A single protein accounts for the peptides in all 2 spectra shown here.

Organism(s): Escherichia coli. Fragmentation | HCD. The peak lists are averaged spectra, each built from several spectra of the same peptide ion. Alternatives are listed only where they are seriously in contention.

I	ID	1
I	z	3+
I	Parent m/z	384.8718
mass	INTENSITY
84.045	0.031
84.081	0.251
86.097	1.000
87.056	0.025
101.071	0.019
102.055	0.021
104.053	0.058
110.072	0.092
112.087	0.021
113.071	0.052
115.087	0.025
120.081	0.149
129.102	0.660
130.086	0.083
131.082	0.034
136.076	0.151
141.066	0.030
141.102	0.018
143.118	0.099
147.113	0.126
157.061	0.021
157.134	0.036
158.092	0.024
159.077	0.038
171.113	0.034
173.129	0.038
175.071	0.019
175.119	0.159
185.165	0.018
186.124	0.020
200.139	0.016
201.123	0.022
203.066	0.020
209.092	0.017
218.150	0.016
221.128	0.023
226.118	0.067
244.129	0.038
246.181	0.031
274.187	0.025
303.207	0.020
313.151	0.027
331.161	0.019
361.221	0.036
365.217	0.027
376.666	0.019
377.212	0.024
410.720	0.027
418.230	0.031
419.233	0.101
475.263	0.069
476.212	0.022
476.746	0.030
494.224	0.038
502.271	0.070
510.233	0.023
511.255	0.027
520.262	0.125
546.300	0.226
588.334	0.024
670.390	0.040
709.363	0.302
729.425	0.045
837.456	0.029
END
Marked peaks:
mz,ion
175.119,y1 +R
274.187,y2 +V
361.221,y3 +S
475.263,y4 +N
546.300,y5 +A
709.363,y6 +Y
837.456,y7 +K
419.233,y7^2
476.746,y8^2 +D
520.262,y9^2 +S
201.123,b2 +IS
158.092,y1-17
410.720,y7-17^2
511.255,y9-18^2
331.161,b6-17^2
173.129,a2
175.071,int SD-28
203.066,int SD
244.129,int DK
494.224,int SDKY
84.081,Imm-K-17
86.097,Imm-L/I
87.056,Imm-N
112.087,Imm-R-17
136.076,Imm-Y
Best hit: ISDKYANSVR, very strong, 99%

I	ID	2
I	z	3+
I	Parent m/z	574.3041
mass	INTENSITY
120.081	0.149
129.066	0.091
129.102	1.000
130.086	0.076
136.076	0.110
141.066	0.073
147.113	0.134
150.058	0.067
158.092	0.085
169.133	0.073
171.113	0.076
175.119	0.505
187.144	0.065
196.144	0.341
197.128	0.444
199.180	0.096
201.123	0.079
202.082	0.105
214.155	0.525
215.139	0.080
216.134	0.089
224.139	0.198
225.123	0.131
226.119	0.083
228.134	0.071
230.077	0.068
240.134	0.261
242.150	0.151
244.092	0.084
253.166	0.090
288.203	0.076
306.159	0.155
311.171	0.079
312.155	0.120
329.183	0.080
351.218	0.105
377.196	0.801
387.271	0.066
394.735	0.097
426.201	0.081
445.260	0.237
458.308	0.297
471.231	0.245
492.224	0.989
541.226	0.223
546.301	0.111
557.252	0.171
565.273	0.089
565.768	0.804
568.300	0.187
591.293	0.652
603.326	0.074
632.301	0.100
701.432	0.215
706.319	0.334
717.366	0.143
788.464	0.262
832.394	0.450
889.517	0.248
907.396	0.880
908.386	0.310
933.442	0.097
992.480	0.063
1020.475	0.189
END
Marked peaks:
mz,ion
175.119,y1 +R
288.203,y2 +L
387.271,y3 +V
458.308,y4 +A
701.432,y6 +KD
351.218,y6^2
788.464,y7 +S
394.735,y7^2
889.517,y8 +T
445.260,y8^2
546.301,b4
603.326,b5 +G
717.366,b6 +N
832.394,b7 +D
933.442,b8 +T
1020.475,b9 +S
632.301,b11^2 +KD
158.092,y1-17
253.166,b2-17
992.480,a9
568.300,precursor-18^3
120.081,Imm-F
Best hit: IRFEGNDTSKDAVLR, very strong, 99%

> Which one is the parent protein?
Outer membrane protein assembly factor BamA (bamA, P0A940).

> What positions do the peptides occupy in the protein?
IRFEGNDTSKDAVLR (352-366), ISDKYANSVR (725-734).

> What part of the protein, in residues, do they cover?
3%, that is 25 of 810 residues.